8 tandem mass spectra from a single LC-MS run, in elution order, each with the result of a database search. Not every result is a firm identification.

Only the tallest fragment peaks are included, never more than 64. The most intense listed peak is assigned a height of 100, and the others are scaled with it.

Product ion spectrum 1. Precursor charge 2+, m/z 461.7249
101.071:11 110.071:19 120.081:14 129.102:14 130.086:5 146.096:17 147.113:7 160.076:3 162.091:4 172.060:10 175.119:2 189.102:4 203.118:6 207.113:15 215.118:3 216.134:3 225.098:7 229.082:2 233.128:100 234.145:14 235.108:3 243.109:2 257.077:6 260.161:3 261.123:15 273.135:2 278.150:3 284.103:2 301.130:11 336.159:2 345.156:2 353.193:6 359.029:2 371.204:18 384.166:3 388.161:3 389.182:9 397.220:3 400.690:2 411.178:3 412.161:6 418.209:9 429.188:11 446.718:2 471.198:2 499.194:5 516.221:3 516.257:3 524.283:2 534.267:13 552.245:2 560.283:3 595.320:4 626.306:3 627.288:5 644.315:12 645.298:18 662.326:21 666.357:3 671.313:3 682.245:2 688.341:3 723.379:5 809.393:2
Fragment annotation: imm. Q (101.071); imm. H (110.071); imm. F (120.081); y1-H2O (129.102); y1-NH3 (130.086); y1 (147.113); y2-H2O (216.134); int HS (225.098); a2 (233.128); y2 (234.145); b2 (261.123); int YH-CO (273.135); int YH (301.130); b5^2+ (345.156); y3-H2O (353.193); y3 (371.204); int YHS (388.161); b3 (389.182); int QYH (429.188); int QYHS (516.221); y4-H2O (516.257); y4 (534.267); b4 (552.245); y5-H2O (644.315); y5-NH3 (645.298); y5 (662.326); y6 (809.393)
Shortlist:
1. [Delta:H(2)C(2)]-SFQYHSK (85%)
2. another sequence or form (15%)
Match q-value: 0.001; Protein match: Plasminogen (Plg, P20918); Precursor neutral mass: 921.435 Da

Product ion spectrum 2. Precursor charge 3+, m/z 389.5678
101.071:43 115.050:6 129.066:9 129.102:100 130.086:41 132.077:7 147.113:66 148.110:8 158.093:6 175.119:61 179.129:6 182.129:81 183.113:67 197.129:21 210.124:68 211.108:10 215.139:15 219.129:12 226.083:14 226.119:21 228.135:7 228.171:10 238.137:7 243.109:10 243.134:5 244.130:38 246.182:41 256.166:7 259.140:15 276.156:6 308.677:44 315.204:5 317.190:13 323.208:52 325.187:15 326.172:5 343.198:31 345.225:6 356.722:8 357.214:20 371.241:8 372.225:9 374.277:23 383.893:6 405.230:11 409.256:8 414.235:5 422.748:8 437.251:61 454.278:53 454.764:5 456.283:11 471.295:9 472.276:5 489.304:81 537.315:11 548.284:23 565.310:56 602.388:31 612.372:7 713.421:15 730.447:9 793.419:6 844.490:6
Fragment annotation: no assignments
Shortlist: unidentified
Precursor neutral mass: 1165.682 Da

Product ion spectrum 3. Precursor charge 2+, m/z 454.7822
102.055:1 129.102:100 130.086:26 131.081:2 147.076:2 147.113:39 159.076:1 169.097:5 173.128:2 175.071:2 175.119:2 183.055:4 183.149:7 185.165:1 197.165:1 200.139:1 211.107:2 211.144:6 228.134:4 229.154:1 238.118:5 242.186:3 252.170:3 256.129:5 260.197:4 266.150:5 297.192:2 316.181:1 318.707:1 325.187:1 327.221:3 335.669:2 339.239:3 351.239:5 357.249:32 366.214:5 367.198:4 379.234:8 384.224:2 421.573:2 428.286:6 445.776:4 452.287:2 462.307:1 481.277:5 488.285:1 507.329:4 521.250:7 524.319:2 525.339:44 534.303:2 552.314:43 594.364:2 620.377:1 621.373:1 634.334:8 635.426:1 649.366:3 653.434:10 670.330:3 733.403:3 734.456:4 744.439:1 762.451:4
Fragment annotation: y1-H2O (129.102); y1-NH3 (130.086); y1 (147.113); int PA (169.097); int PI-CO (183.149); int PI (211.144); a2 (228.134); b2-H2O (238.118); y2-H2O (242.186); b2 (256.129); y2 (260.197); int PAP (266.150); int KPA (297.192); b6-H2O^2+ (316.181); y6-NH3^2+ (318.707); b6^2+ (325.187); y6^2+ (327.221); y3-H2O (339.239); y3 (357.249); b3-H2O (366.214); b3-NH3 (367.198); int PAPI (379.234); b3 (384.224); y4 (428.286); parent-H2O^2+ (445.776); b4 (481.277); a5 (524.319); y5 (525.339); b5-H2O (534.303); b5 (552.314); a6 (621.373); b6 (649.366); y6 (653.434); a7 (734.456); b7-H2O (744.439); b7 (762.451)
Shortlist:
1. [Formyl]-NLKPAPIK (90%)
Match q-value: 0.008; Protein match: Pregnancy zone protein (Pzp, Q61838); Precursor neutral mass: 907.550 Da

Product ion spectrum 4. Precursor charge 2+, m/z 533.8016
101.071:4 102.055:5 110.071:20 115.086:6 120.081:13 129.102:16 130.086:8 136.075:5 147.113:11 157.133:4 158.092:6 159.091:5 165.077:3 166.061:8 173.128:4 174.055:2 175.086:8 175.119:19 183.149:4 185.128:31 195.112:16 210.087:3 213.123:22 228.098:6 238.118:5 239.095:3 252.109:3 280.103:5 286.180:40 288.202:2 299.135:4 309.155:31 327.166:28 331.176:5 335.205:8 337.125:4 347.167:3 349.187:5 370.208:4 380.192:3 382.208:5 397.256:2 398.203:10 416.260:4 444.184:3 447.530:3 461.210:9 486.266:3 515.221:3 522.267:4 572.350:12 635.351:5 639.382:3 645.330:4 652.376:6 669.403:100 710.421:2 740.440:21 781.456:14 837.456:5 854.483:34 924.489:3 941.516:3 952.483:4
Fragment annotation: imm. Q (101.071); y1-NH3 (158.092); y1 (175.119); a2 (185.128); b2-H2O (195.112); b2 (213.123); y2 (288.202); b3-H2O (309.155); b3 (327.166); y6^2+ (335.205); a4 (370.208); b4-H2O (380.192); int PGVQ (382.208); b4 (398.203); y3 (416.260); y5 (572.350); y6-NH3 (652.376); y6 (669.403); y7 (740.440); y8-NH3 (837.456); y8 (854.483); y9-NH3 (924.489); y9 (941.516)
Shortlist:
1. [Delta:H(2)C(2)]-VSNAPGVQIR (85%)
2. another sequence or form (15%)
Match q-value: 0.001; Protein match: Phosphatidylcholine-sterol acyltransferase (Lcat, P16301); Precursor neutral mass: 1065.589 Da

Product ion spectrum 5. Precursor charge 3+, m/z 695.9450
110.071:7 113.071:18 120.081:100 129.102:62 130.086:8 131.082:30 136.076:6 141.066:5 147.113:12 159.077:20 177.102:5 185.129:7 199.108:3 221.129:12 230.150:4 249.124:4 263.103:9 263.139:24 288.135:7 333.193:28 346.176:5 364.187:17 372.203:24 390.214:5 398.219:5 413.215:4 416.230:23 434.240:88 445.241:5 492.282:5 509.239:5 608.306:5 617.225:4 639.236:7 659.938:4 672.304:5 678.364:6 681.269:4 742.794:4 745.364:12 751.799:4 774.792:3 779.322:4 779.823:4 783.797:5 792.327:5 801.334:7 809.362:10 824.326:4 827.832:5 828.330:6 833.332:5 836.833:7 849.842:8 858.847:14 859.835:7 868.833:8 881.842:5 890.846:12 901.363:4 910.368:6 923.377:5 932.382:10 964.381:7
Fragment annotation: imm. H (110.071); imm. F (120.081); y1-H2O (129.102); y1-NH3 (130.086); a2 (131.082); imm. Y (136.076); b2-H2O (141.066); y1 (147.113); b2 (159.077); y2-CH4SO (230.150); b3-H2O (288.135); y5-CH4SO (445.241); y5 (509.239); y6-CH4SO (608.306); y6 (672.304); y7-CH4SO (745.364); y13-CH4SO^2+ (751.799); y13-H2O^2+ (774.792); y13^2+ (783.797); y14-CH4SO^2+ (801.334); y7 (809.362); y14-H2O^2+ (824.326); y14^2+ (833.332); y15-CH4SO^2+ (858.847); y15-H2O^2+ (881.842); y15^2+ (890.846); y16-CH4SO^2+ (932.382); y16^2+ (964.381)
Shortlist:
1. GTFDVEC[Carbamidomethyl]LTTDHYTGGM[Oxidation]K with a calcium ion in place of two protons (+37.947 Da) (unlocalised) (40%)
2. another sequence or form (60%)
Precursor neutral mass: 2084.813 Da

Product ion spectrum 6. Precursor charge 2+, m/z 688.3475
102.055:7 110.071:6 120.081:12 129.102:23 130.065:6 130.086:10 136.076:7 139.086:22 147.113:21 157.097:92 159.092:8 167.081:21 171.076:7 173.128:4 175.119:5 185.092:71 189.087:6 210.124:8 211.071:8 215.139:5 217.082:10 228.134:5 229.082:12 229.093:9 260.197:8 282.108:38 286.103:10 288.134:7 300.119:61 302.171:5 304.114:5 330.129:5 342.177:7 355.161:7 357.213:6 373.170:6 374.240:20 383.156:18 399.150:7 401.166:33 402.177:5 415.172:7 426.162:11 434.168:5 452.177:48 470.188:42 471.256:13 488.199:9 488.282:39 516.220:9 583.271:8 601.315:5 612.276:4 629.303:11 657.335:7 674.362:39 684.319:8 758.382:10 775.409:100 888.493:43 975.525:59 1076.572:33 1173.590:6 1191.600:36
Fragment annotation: y1-H2O (129.102); y1-NH3 (130.086); y1 (147.113); a2 (157.097); imm. W (159.092); b2-H2O (167.081); int TS-H2O (171.076); b2 (185.092); int TS (189.087); int IT (215.139); int DT (217.082); int NL (228.134); int NN (229.093); y2 (260.197); b3-H2O (282.108); int SDT-H2O (286.103); int TW (288.134); b3 (300.119); int TSI (302.171); int SDT (304.114); int NNL (342.177); y3-NH3 (357.213); a4 (373.170); y3 (374.240); b4-H2O (383.156); b4 (401.166); int TWN (402.177); int WNN (415.172); b5-H2O (470.188); y4-NH3 (471.256); b5 (488.199); y4 (488.282); int TWNN (516.220); b6-H2O (583.271); y5-NH3 (657.335); y5 (674.362); b7-H2O (684.319); y6-NH3 (758.382); y6 (775.409); y7 (888.493); y8 (975.525); y9 (1076.572); y10-H2O (1173.590); y10 (1191.600)
Shortlist:
1. [Delta:H(2)C(2)]-ASDTSITWNNLK (90%)
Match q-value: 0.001; Precursor neutral mass: 1374.680 Da

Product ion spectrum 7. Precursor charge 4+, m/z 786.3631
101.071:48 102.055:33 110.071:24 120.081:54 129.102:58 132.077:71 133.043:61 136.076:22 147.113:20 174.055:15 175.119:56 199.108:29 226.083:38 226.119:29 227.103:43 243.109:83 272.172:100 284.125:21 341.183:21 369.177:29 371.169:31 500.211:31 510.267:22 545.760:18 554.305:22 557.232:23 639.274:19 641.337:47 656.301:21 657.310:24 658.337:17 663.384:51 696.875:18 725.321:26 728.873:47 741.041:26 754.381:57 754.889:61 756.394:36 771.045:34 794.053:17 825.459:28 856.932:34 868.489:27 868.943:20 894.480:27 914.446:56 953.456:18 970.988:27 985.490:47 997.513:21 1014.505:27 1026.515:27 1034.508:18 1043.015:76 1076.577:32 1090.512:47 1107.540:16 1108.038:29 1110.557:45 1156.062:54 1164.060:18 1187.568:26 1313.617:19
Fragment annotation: imm. Q (101.071); imm. E (102.055); imm. H (110.071); imm. C(cam) (133.043); y1 (175.119); b2-NH3 (226.083); b2 (243.109); int PEG (284.125); b3 (371.169); b4 (500.211); y4 (554.305); b5 (557.232); b6-NH3 (639.274); y5 (641.337); b6 (656.301); y7 (825.459); y8 (985.490); y20^2+ (1164.060)
Shortlist:
1. NQQEGVC[Carbamidomethyl]PEGSIDNSPVKW[Dioxidation]C[Carbamidomethyl]ALSHLER (30%)
2. another sequence or form (70%)
Precursor neutral mass: 3141.423 Da

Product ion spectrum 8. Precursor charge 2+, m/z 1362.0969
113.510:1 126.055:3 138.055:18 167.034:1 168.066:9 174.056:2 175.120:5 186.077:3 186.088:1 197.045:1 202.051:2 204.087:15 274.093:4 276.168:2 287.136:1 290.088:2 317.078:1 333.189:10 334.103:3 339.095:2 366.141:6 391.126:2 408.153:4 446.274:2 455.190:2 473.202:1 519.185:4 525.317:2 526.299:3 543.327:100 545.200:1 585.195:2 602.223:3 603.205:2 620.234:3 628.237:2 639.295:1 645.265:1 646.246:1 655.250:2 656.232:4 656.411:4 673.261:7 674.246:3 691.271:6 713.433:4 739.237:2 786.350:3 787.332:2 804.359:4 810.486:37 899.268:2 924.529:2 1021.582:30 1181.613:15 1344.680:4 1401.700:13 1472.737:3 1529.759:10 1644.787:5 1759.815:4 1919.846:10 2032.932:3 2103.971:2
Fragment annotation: y1 (175.120); int GQ (186.088); y2 (276.168); int GQT (287.136); y3 (333.189); b2 (334.103); b3 (391.126); y4 (446.274); b4 (519.185); y5-H2O (525.317); y5-NH3 (526.299); y5 (543.327); b5-H2O (602.223); b5-NH3 (603.205); b5 (620.234); y6 (656.411); b6-H2O (673.261); b6-NH3 (674.246); b6 (691.271); y7 (713.433); b7-H2O (786.350); b7-NH3 (787.332); b7 (804.359); y8 (810.486); y9 (924.529); y10 (1021.582); y11 (1181.613); y12 (1344.680); y13 (1401.700); y14 (1472.737); y15 (1529.759); y16 (1644.787); y17 (1759.815); y18 (1919.846); y19 (2032.932); y20 (2103.971)
Shortlist:
1. W[Dioxidation]DGQTAIC[Carbamidomethyl]DDGAGYC[Carbamidomethyl]PNPGIPIGTR (90%)
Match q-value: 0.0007; Precursor neutral mass: 2722.179 Da

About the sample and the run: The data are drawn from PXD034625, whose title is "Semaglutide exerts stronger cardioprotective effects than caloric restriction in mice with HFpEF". Taxonomy: Mus musculus. Sample details: material: blood plasma. Digestion enzyme: trypsin. Fragmentation | HCD.